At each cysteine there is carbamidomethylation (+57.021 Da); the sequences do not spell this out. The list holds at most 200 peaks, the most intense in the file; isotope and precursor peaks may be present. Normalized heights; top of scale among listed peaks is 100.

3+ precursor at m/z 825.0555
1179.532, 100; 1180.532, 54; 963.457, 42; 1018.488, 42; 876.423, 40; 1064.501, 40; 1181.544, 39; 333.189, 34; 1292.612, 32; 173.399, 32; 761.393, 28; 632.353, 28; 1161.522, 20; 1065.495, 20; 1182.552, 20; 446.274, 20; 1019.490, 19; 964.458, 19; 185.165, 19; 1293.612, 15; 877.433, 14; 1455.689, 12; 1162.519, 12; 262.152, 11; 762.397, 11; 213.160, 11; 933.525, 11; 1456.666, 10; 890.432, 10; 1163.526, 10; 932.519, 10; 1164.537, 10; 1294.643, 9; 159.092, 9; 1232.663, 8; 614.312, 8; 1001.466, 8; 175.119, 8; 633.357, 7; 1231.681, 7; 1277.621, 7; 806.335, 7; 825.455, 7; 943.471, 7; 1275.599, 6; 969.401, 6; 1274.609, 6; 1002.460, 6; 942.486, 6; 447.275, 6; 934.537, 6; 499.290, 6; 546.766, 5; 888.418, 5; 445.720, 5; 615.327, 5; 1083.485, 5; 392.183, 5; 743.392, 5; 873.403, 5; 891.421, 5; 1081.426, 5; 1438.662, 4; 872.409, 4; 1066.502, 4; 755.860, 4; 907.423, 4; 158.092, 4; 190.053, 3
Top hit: IVTNADFEQYLDTSDEWIASR - confident
Chemical formula: C109H161N27O39
Precursor mass error: +0.1 ppm
Matched intensity: 83%
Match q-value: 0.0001
From protein: Beta-ketoacyl-[acyl-carrier-protein] synthase III (fabH, A0A0D8FRN1)
Location: 16-36
Organism: Ferrimicrobium acidiphilum
Measured neutral mass: 2472.145 Da
Order taken from the database: I1-V2, T3-A5, D15-E16
Fragment assignments: 158.092 [y1-NH3+], 159.092 [W immonium], 175.119 [y1+], 185.165 [a2+], 213.160 [b2+], 262.152 [y2+], 333.189 [y3+], 392.183 [internal YLD], 446.274 [y4+], 447.275 [y4+ iso1], 499.290 [b5+], 614.312 [b6+], 615.327 [y5-NH3+], 632.353 [y5+], 633.357 [y5+ iso1], 743.392 [y6-H2O+], 761.393 [b7+], 762.397 [b7+ iso1], 873.403 [b8-NH3+], 876.423 [y7+], 877.433 [y7+ iso1], 890.432 [b8+], 963.457 [y8+], 964.458 [y8+ iso1], 1001.466 [b9-NH3+], 1018.488 [b9+], 1019.490 [b9+ iso1], 1064.501 [y9+], 1065.495 [y9+ iso1], 1066.502 [y9+ iso2], 1161.522 [y10-H2O+], 1162.519 [y10-H2O+ iso1], 1163.526 [y10-H2O+ iso2], 1164.537 [y10-H2O+ iso3], 1179.532 [y10+], 1180.532 [y10+ iso1], 1181.544 [y10+ iso2], 1182.552 [y10+ iso3], 1274.609 [y11-H2O+], 1275.599 [y11-NH3+], 1277.621 [b11-NH3+], 1292.612 [y11+], 1293.612 [y11+ iso1], 1294.643 [b11+], 1438.662 [y12-NH3+], 1455.689 [y12+]

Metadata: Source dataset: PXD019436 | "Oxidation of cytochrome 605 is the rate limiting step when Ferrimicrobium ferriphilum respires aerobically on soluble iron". Biological source: Ferrimicrobium acidiphilum DSM 19497. Sample details: run type: fraction series; strain: DSM 19497; material: cells; fraction: basic reverse phase fraction 10. The protease used was trypsin. Mass spectrometer: Orbitrap Fusion. Fragmentation method: HCD.